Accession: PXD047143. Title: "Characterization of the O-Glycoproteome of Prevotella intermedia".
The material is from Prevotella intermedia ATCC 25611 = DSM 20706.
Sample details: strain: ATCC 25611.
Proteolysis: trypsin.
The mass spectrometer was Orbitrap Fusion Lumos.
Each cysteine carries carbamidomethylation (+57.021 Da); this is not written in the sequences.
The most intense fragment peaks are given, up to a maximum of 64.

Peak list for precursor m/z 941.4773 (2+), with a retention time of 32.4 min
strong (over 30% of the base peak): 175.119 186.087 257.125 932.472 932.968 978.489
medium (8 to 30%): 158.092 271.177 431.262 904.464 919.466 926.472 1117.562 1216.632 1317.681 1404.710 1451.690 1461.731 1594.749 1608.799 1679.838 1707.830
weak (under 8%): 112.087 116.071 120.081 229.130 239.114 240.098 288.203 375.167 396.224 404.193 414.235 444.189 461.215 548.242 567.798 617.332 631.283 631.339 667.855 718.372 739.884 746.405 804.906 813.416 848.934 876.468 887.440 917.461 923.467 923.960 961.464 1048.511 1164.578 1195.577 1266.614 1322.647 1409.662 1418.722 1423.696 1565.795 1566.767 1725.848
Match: NAAFGSTVRPYSAEE[+14.0157]LR 90%
Formula: C82H128N24O27 | Calculated monoisotopic mass: 1880.9381 Da | Error: +1.0 ppm | Matched intensity: 88% | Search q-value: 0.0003 | Order not shown by the fragments: N1-A2, P10-Y11
Peak assignments: y1 175.119 | y2 288.203 | y3 431.262 | y5 631.339 | y6 718.372 | y8 978.489 | y9 2+ 567.798 | y10 2+ 617.332 | y11 2+ 667.855 | y13 2+ 739.884 | y14 2+ 813.416 | y15 2+ 848.934 | b2 186.087 | b3 257.125 | b4 404.193 | b5 461.215 | b6 548.242 | b9 904.464 | b11 1164.578 | b13 1322.647 | b14 1451.690 | b15 1594.749 | b16 1707.830 | y2-NH3 271.177 | y3-NH3 414.235 | y8-NH3 961.464 | y9-NH3 1117.562 | y10-NH3 1216.632 | y11-NH3 1317.681 | y12-NH3 1404.710 | y13-NH3 1461.731 | y14-NH3 1608.799 | y14-NH3 2+ 804.906 | y15-NH3 1679.838 | b3-H2O 239.114 | b3-NH3 240.098 | b5-NH3 444.189 | b7-H2O 631.283 | b9-NH3 887.440 | a2 158.092 | a3 229.130 | a9 876.468 | a14 1423.696 | prec-H2O 2+ 932.472 | prec-NH3 2+ 932.968 | R-NH3 immonium 112.087 | F immonium 120.081